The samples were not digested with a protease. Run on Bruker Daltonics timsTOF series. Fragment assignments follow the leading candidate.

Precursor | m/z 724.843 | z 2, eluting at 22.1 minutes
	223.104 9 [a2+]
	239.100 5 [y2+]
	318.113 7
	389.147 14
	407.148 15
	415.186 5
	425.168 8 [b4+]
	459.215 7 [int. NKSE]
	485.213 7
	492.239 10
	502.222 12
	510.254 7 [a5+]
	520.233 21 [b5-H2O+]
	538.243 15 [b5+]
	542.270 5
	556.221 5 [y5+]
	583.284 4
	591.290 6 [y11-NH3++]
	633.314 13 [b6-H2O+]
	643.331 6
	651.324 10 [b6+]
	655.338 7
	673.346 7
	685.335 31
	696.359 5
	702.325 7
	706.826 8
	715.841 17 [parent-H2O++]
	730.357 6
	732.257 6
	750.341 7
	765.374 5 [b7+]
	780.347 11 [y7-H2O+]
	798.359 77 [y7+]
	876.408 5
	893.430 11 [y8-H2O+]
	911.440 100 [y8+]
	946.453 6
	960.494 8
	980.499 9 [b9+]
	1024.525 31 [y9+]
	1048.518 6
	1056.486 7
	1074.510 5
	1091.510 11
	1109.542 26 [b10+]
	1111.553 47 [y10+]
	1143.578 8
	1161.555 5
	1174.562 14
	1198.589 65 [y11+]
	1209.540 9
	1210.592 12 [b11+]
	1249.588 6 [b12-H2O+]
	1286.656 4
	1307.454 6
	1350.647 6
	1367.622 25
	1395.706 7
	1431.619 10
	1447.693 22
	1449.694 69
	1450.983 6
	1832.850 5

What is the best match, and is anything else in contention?
SYSSILNKSETGY
Confidence in the match: 99%

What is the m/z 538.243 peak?
For m/z 538.243, the assignment is b5+: the first 5 residues (SYSSI), charge 1+.

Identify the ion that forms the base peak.
The identity of the m/z 911.440 peak is y8+: the last 8 residues (LNKSETGY), charge 1+.

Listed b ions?
b4, b5, b6, b7, b9, b10 and b11.